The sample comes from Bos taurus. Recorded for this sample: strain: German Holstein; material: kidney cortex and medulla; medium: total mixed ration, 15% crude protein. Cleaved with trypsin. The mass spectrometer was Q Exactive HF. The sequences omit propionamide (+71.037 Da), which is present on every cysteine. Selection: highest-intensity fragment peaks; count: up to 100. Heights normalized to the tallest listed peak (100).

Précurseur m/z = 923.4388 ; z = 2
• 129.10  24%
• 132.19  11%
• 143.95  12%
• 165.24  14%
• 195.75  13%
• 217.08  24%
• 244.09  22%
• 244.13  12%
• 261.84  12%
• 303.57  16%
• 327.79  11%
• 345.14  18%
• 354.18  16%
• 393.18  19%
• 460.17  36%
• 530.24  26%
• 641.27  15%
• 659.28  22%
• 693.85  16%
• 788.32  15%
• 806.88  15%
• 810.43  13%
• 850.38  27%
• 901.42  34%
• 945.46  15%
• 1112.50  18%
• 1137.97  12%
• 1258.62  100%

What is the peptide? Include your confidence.
1) TDQDKPFILEEHMDK (99%)

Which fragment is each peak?
mz,ion
129.10,y(1)-H2O
217.08,b(2)
244.09,internal DQ
244.13,y(2)-H2O
345.14,b(3)
393.18,y(3)
460.17,b(4)
530.24,y(4)
641.27,y(5)-H2O
659.28,y(5)
693.85,y(11)^2+
788.32,y(6)
806.88,y(13)-NH3^2+
850.38,b(14)^2+
901.42,y(7)
945.46,b(8)
1258.62,y(10)

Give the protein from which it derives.
3-hydroxyisobutyryl-CoA hydrolase, mitochondrial (HIBCH, Q2HJ73), residues 253 to 267.